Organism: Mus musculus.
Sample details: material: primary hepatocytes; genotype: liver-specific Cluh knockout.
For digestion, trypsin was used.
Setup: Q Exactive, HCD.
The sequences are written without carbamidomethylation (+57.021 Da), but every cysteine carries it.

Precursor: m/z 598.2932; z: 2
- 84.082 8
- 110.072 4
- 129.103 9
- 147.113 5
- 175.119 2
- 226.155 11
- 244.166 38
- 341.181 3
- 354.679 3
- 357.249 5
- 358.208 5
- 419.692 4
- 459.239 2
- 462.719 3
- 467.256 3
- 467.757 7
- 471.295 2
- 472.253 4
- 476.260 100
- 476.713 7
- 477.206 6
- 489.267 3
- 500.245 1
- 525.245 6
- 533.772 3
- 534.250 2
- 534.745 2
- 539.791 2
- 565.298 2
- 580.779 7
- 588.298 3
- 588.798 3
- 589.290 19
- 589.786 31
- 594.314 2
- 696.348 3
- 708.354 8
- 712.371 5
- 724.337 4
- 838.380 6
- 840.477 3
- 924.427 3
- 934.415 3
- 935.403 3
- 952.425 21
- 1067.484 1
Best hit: EDVRSHNNPK
Confidence in the match: 0.99
PTMs: none
Calculated monoisotopic mass: 1194.5741 Da
Error: -1.9 ppm
Backbone bonds with an ion: 7 of 9
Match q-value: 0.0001
Fragment matches: immonium K-17 (84.082), immonium H (110.072), y1-18 (129.103), y1 (147.113), y2-18 (226.155), y2 (244.166), y3-17 (341.181), y3 (358.208), b7^2 (419.692), y8-18^2 (467.256), y4 (472.253), y8^2 (476.260), b8^2 (476.713), b4 (500.245), b9^2 (525.245), y9^2 (533.772), parent-18^2 (589.290), parent-17^2 (589.786), y6 (696.348), b6 (724.337), b7 (838.380), a8 (924.427), b8-18 (934.415), b8-17 (935.403), b8 (952.425)